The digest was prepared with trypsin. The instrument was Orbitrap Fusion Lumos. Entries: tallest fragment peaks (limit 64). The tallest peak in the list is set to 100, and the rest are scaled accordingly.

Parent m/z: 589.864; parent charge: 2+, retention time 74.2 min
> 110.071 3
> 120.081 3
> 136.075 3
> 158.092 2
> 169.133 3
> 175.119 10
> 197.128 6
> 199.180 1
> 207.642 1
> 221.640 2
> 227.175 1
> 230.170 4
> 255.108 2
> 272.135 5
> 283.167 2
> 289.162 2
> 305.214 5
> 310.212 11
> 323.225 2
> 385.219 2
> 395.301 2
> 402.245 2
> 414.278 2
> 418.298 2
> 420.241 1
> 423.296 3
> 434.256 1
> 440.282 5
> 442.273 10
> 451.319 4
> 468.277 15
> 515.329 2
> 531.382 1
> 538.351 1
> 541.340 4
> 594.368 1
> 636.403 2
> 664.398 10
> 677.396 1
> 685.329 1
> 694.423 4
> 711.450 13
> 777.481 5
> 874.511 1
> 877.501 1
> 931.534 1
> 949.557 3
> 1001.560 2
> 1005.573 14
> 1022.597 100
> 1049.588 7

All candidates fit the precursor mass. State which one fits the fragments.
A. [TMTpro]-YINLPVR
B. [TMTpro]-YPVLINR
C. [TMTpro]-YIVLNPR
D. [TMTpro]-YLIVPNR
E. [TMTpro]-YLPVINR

B

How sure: near certain, 99%
Peak annotations: y1 (175.12) | y2 (289.16) | y3 (402.25) | y4 (515.33) | y6 (711.45) | b1 (468.28) | b3 (664.40) | b4 (777.48) | y1-NH3 (158.09) | y2-NH3 (272.14) | y3-NH3 (385.22) | y6-NH3 (694.42) | a1 (440.28) | a3 (636.40) | int. PVL (310.21) | int. PVLI (423.30) | imm. Y (136.08) | intact tag (305.21)